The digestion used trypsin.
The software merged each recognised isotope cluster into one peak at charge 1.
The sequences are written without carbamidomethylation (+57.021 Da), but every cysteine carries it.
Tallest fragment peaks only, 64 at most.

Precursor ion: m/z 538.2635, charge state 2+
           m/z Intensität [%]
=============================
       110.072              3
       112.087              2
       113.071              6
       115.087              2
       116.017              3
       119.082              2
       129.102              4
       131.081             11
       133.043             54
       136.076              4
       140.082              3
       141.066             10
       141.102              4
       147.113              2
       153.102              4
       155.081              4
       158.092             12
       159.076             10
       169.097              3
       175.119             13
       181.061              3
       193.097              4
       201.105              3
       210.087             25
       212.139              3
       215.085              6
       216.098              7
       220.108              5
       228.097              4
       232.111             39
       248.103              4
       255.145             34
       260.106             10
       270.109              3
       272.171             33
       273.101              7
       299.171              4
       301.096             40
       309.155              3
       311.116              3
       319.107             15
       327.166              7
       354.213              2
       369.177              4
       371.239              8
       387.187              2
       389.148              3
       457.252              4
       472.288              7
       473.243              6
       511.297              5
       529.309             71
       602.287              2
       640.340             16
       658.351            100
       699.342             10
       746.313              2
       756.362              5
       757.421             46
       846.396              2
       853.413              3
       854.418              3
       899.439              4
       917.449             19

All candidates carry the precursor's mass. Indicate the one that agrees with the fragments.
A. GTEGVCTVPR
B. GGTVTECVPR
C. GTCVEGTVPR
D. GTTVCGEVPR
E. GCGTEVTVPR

Candidate C. For the b and y ions, the match counts are 6 for A, 4 for B, 10 for C, 5 for D and 4 for E.

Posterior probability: 99%
Annotated peaks:
175.119 y1
272.171 y2
371.239 y3
472.288 y4
529.309 y5
658.351 y6
757.421 y7
917.449 y8
159.076 b2
319.107 b3
158.092 y1-NH3
255.145 y2-NH3
354.213 y3-NH3
511.297 y5-H2O
640.340 y6-H2O
899.439 y8-H2O
141.066 b2-H2O
301.096 b3-H2O
131.081 a2
232.111 int CV-CO
260.106 int CV
387.187 int VEGT
389.148 int CVE
112.087 R-NH3 immonium
133.043 C(cam) immonium